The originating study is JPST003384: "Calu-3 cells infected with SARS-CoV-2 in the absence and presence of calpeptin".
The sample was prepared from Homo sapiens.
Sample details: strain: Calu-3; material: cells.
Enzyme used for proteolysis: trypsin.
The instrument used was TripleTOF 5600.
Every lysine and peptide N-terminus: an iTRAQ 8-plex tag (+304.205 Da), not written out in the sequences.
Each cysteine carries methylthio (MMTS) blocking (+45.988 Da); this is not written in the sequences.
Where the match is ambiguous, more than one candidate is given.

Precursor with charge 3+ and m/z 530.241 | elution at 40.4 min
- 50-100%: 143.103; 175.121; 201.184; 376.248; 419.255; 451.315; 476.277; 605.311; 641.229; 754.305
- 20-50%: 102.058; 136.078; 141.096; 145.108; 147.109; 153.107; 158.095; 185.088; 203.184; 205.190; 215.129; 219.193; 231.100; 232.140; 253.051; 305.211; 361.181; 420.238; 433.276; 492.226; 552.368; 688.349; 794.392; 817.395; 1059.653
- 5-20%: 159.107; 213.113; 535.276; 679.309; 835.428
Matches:
1. NGETELCMEGR [secure, 99%]
Modifications: only the fixed ones
Monoisotopic mass: 1587.6998 Da
Bond coverage: 9 of 10
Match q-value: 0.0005
Neutral mass: 1587.701 Da
Residues the ladder does not order: T4-E5
Annotation: 158.095 is y1-NH3, 175.121 is y1, 232.140 is y2, 305.211 is cleaved tag, 361.181 is y3, 419.255 is b1, 476.277 is b2, 492.226 is y4, 605.311 is b3, 641.229 is y5, 688.349 is b4-H2O, 754.305 is y6, 817.395 is b5-H2O